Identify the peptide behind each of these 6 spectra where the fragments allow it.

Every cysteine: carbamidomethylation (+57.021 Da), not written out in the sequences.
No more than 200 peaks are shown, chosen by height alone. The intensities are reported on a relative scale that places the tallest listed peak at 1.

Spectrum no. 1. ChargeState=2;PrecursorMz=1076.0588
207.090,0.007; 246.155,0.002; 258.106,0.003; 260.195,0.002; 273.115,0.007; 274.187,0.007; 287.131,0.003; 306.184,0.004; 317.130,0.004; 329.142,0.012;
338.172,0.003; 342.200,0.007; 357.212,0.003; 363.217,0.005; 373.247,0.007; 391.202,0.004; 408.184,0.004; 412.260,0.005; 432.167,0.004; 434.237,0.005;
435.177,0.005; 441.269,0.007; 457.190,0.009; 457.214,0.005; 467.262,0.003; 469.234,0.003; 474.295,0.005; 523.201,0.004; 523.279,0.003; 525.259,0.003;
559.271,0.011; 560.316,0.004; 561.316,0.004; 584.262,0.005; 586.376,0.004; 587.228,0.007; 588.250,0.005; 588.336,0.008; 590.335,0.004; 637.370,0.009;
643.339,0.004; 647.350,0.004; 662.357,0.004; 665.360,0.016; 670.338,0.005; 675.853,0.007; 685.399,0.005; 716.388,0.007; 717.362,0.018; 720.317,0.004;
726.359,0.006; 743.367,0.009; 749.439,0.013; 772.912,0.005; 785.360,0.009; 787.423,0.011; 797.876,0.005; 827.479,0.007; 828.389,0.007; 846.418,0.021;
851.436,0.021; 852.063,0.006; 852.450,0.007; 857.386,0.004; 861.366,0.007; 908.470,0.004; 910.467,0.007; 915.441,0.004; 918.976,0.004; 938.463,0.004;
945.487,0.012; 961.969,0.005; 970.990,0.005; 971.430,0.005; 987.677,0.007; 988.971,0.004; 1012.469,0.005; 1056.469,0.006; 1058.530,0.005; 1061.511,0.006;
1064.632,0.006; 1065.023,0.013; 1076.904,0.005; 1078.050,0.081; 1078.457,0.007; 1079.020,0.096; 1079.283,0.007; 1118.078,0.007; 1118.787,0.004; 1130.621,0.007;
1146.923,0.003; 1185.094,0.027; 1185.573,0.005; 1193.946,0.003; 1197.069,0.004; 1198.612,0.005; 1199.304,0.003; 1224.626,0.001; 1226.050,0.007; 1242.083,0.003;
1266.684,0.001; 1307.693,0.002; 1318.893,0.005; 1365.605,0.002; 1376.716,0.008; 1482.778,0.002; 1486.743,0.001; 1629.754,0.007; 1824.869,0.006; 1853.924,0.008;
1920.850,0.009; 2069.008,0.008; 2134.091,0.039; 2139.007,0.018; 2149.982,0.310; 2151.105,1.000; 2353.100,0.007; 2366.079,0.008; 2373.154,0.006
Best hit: VIEVSHWGNIAVEENVDLK
Conf.: toss-up
Ions assigned:
* 260.195 = y2
* 342.200 = b3
* 357.212 = y3-H2O
* 441.269 = b4
* 474.295 = y4
* 588.336 = y5
* 637.370 = a6
* 647.350 = b6-H2O
* 665.360 = b6
* 846.418 = y7
* 851.436 = b7
* 908.470 = b8
* 945.487 = y8
* 1486.743 = y13
* 2151.105 = prec

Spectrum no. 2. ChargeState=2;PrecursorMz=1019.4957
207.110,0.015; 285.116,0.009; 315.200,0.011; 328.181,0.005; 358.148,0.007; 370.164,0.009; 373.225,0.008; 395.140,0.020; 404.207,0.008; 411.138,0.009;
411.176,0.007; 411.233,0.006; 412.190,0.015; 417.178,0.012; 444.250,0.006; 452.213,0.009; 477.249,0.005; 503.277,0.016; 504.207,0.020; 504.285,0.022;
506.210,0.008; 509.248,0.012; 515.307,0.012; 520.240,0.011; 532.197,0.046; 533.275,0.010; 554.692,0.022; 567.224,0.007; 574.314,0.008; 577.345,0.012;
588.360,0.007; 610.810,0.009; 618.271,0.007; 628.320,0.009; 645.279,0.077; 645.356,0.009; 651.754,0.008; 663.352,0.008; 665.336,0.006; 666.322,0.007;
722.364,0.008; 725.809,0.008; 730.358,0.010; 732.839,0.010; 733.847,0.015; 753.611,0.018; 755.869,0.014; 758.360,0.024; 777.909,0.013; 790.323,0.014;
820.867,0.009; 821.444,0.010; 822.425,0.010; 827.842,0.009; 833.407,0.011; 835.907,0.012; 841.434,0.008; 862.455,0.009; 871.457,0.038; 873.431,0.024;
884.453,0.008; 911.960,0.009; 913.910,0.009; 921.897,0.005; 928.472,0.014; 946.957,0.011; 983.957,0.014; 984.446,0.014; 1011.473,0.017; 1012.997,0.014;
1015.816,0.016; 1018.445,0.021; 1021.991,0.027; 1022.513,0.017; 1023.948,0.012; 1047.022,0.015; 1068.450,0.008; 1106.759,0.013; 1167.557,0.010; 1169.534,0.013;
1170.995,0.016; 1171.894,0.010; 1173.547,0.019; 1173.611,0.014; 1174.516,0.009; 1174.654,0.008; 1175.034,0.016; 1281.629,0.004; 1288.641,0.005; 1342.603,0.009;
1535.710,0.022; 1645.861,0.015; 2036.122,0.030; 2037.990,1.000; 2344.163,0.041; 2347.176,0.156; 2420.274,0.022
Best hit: AYCHILLGNYCVAVADAK
Conf.: very likely
Elemental formula: C90H140N24O26S2
Share of listed intensity explained: 55%
Bond coverage: 11 of 17
Order not fixed by the main ion series: Y2-C3, N9-Y10, C11-V12, A15-K18
Ions assigned:
* 207.110 = a2
* 395.140 = b3
* 404.207 = y4
* 503.277 = y5
* 532.197 = b4
* 574.314 = y6
* 645.279 = b5
* 732.839 = b12²⁺
* 758.360 = b6
* 822.425 = y15²⁺
* 833.407 = y8
* 871.457 = b7
* 928.472 = b8
* 983.957 = y17²⁺
* 1167.557 = y11
* 1535.710 = b13
* 2037.990 = prec

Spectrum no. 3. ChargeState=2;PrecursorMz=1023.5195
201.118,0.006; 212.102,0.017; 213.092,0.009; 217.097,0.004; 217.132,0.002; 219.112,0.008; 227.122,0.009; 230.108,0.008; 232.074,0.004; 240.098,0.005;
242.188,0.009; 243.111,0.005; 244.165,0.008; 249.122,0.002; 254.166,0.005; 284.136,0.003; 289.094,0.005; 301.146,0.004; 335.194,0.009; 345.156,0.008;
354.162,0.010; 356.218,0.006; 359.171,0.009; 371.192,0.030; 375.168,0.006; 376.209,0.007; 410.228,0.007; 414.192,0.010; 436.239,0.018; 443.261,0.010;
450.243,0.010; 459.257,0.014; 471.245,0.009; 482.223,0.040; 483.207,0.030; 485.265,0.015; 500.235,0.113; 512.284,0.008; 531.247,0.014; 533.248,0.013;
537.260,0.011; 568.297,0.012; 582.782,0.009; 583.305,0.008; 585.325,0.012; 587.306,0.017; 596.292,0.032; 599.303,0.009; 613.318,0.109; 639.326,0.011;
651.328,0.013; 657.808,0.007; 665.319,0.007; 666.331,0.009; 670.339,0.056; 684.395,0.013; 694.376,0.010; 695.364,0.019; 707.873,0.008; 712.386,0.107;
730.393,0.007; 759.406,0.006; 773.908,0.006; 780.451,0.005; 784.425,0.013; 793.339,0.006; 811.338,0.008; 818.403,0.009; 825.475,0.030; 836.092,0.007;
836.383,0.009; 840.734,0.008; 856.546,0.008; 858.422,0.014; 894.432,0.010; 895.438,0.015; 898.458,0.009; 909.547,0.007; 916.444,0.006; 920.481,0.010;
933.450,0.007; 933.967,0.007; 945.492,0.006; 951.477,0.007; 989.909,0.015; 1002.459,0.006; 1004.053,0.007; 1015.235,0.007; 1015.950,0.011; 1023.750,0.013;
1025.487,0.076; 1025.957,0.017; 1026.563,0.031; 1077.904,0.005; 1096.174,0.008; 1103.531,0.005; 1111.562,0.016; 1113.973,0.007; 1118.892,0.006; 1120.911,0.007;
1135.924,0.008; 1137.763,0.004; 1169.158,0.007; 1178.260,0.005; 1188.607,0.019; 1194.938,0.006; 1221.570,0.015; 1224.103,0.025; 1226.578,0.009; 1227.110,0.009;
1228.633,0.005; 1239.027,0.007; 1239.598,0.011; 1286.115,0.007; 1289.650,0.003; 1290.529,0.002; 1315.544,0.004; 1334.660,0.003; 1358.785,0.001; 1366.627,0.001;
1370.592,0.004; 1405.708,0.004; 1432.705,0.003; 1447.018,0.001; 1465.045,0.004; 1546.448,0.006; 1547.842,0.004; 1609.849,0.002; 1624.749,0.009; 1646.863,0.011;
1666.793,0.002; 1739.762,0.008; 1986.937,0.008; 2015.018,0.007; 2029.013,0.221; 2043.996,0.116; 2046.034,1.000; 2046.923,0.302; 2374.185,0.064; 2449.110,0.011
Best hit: QELEIVIGDEHISFTTSK
Conf.: very likely
Elemental formula: C90H144N22O32
Share of listed intensity explained: 50%
Bond coverage: 11 of 17
Order not fixed by the main ion series: Q1-L3, D9-E10, H11-I12, T16-K18
Ions assigned:
* 240.098 = b2-H2O
* 335.194 = y3
* 354.162 = b3-NH3
* 356.218 = int LEI
* 371.192 = b3
* 436.239 = y4
* 482.223 = b4-H2O
* 483.207 = b4-NH3
* 500.235 = b4
* 582.782 = y10²⁺
* 583.305 = y5
* 585.325 = a5
* 596.292 = b5-NH3
* 613.318 = b5
* 670.339 = y6
* 684.395 = a6
* 694.376 = b6-H2O
* 695.364 = b6-NH3
* 712.386 = b6
* 773.908 = y14²⁺
* 825.475 = b7
* 920.481 = y8
* 1221.570 = y11
* 1334.660 = y12
* 2046.034 = prec

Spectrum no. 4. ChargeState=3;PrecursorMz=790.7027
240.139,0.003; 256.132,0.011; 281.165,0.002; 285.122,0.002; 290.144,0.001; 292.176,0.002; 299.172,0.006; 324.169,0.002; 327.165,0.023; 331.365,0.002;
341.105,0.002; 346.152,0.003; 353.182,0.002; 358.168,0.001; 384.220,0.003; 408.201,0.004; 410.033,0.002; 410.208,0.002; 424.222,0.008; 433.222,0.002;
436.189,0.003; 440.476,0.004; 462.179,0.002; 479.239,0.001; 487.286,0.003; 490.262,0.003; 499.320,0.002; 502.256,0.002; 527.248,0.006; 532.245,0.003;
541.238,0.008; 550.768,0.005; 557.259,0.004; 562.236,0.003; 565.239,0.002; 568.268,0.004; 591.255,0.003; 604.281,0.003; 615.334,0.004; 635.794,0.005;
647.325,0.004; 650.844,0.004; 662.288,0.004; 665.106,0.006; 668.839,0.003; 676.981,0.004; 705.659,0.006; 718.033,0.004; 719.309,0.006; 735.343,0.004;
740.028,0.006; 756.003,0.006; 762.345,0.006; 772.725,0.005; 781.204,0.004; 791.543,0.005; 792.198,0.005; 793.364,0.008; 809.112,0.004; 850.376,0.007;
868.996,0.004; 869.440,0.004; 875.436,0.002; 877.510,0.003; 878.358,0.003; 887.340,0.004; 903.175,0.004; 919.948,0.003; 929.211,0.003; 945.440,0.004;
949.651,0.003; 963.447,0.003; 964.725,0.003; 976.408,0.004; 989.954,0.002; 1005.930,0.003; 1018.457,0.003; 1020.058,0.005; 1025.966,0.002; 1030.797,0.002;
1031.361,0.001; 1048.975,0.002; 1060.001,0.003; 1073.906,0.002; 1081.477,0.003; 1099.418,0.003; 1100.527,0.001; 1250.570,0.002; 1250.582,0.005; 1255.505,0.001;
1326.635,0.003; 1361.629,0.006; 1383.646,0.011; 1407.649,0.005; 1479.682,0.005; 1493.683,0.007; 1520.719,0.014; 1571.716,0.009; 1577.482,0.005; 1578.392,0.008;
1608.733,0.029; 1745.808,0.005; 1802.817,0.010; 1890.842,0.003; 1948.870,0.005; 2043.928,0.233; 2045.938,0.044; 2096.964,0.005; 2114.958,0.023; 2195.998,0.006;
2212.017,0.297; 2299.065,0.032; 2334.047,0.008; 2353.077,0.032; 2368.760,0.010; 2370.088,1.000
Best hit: ASPAPGSGHPEGPGAHLDMNSLDR
Conf.: very likely
Elemental formula: C98H152N32O35S
Share of listed intensity explained: 82%
Bond coverage: 16 of 23
Order not fixed by the main ion series: P10-A15, M19-N20, S21-L22
Ions assigned:
* 256.132 = b3
* 290.144 = y2
* 299.172 = a4
* 327.165 = b4
* 353.182 = int SPAP
* 424.222 = b5
* 490.262 = y4
* 568.268 = b7
* 635.794 = b15²⁺
* 705.659 = y21³⁺
* 735.343 = y6
* 762.345 = b9
* 850.376 = y7
* 945.440 = y18²⁺
* 963.447 = y8
* 1048.975 = y21-H2O²⁺
* 1407.649 = b16
* 1493.683 = y14-H2O
* 1520.719 = b17
* 1608.733 = y15
* 1745.808 = y16
* 1802.817 = y17
* 2043.928 = y20
* 2096.964 = y21-H2O
* 2114.958 = y21
* 2195.998 = b23
* 2212.017 = y22
* 2299.065 = y23
* 2370.088 = prec

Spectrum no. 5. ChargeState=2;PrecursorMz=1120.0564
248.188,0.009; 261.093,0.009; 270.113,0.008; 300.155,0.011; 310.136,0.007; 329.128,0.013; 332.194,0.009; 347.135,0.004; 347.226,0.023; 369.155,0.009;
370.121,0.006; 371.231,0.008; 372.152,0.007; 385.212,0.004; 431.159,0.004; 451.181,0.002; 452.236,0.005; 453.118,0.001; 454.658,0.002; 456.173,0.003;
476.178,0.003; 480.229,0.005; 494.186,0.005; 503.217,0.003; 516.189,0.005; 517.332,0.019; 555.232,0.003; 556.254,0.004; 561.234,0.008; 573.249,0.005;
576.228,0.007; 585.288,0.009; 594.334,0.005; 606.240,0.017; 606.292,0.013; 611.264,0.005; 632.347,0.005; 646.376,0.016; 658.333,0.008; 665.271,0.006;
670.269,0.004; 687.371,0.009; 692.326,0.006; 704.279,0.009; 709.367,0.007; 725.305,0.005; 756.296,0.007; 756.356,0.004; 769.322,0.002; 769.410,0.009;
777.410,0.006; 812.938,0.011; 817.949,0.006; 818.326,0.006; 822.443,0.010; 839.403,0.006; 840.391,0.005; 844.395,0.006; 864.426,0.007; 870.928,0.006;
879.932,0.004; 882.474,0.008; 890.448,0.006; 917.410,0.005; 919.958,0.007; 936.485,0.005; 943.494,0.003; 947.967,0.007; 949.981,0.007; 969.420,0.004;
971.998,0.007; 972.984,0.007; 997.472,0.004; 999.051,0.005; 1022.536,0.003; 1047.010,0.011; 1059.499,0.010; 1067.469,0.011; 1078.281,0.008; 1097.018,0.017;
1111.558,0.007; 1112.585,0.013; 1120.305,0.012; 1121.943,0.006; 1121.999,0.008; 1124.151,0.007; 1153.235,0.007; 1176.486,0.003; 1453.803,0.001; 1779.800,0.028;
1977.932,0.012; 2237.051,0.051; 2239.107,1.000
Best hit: MSQEEVNVFRLEMEGITVK
Conf.: very likely
Elemental formula: C96H159N25O32S2
Share of listed intensity explained: 67%
Bond coverage: 12 of 18
Order not fixed by the main ion series: M1-Q3, V6-N7, F9-E12
Ions assigned:
* 329.128 = b3-H2O
* 347.135 = b3
* 347.226 = y3
* 476.178 = b4
* 517.332 = y5
* 646.376 = y6
* 658.333 = b11-H2O²⁺
* 777.410 = y7
* 817.949 = y14²⁺
* 818.326 = b7
* 882.474 = y15²⁺
* 917.410 = b8
* 997.472 = b17²⁺
* 1047.010 = b18²⁺
* 1779.800 = b15
* 2239.107 = prec

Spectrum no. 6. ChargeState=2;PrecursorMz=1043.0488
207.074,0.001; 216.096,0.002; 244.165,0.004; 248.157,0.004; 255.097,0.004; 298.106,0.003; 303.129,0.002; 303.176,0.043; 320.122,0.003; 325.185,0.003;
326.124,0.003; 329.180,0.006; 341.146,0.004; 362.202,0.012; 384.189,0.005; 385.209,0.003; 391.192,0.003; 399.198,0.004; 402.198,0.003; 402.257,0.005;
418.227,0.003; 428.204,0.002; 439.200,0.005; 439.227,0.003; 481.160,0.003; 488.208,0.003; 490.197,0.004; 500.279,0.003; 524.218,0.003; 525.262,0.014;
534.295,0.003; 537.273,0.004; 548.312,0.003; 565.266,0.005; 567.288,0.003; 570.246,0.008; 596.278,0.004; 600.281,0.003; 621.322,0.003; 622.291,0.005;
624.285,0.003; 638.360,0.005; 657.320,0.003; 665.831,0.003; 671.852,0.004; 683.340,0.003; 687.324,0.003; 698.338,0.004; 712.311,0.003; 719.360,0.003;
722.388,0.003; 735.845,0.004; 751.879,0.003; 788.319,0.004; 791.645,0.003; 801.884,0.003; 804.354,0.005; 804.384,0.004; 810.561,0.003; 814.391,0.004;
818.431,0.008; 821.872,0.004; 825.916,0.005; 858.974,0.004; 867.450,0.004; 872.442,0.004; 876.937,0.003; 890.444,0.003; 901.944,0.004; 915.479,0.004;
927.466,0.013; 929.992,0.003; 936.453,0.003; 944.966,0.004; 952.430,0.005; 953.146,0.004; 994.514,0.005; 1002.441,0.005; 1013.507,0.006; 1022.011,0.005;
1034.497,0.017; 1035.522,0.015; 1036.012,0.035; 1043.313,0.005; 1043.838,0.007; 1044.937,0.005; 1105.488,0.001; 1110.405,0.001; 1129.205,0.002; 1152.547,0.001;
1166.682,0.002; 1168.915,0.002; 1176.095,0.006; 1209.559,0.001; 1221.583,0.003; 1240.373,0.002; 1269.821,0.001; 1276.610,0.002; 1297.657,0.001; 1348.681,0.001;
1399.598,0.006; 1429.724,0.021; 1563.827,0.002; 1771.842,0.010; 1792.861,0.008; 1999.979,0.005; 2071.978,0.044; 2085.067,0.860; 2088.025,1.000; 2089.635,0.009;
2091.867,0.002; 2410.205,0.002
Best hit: RGGYVWVETQATVIYNTK
Conf.: toss-up
Ions assigned:
* 248.157 = y2
* 362.202 = y3
* 525.262 = y4
* 621.322 = y5-NH3
* 638.360 = y5
* 665.831 = b12-H2O²⁺
* 719.360 = b6
* 818.431 = b7
* 927.466 = y16-H2O²⁺
* 1348.681 = b12
* 1429.724 = b13-H2O
* 2085.067 = prec

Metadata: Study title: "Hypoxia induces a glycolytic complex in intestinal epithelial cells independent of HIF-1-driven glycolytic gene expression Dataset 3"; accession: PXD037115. Sampled organism(s): Homo sapiens. Peptides were generated by digestion with trypsin. Acquired on Q Exactive. Where isotope peaks gave a fragment's charge, it was converted to its singly charged m/z.